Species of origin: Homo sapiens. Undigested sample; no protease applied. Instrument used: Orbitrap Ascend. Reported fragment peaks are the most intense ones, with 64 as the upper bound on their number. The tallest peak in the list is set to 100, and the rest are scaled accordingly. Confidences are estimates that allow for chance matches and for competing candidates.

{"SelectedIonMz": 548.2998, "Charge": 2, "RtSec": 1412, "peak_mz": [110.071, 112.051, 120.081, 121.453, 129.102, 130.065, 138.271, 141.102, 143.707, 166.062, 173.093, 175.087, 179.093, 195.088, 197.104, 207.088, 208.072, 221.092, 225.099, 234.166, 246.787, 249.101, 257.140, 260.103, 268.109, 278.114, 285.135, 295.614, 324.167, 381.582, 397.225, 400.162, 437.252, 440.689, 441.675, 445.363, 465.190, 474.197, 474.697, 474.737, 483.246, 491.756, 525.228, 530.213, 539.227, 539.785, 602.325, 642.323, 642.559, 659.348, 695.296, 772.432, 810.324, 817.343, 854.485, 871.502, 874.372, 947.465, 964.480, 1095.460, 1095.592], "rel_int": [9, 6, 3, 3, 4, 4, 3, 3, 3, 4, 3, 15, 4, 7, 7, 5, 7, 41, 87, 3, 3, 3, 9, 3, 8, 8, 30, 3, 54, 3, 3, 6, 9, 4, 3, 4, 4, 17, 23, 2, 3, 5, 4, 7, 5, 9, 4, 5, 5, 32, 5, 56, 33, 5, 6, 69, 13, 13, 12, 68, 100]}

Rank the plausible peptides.
SHVIGKGGNNI (0.99)

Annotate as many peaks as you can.
110.071: H immonium; 197.104: a2; 207.088: b2-H2O; 225.099: b2; 324.167: b3; 437.252: b4; 539.785: parent-NH3^2+; 602.325: y6; 642.323: y7-NH3; 659.348: y7; 772.432: y8; 871.502: y9; 947.465: b10-NH3; 1095.592: parent

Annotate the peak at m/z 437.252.
The peak at m/z 437.252 belongs to b4, i.e. the first 4 residues (SHVI), charge 1+.

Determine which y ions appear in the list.
y6, y7, y8 and y9.

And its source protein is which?
Protein bicaudal C homolog 1 (BICC1, Q9H694), residues 145 to 155.

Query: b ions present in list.
b2, b3 and b4.